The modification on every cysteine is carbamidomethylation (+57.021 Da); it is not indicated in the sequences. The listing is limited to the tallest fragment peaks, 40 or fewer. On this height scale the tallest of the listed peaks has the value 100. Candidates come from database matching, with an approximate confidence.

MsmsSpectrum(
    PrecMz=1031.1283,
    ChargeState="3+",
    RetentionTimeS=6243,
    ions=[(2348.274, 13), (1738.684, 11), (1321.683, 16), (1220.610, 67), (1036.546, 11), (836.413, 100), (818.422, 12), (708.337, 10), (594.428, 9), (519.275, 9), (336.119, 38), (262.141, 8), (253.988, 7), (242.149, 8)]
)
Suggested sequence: DGYM(+15.99)QNGYYGSLQNYTPSSLPGYKEDK (90%)
PTMs: oxidation on M4
Formula: C136H195N33O48S
Monoisotopic mass: 3090.3553 Da
Protein: Catalase (katA, P77872)
Fragment assignments: 242.15: int LQ; 262.14: y2; 336.12: b3; 519.28: y4; 836.41: y7; 1036.55: y9; 1220.61: y11; 1321.68: y12

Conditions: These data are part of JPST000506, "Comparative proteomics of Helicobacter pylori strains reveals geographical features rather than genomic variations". Sample conditions: organism: Helicobacter pylori. Digestion of the proteins employed trypsin.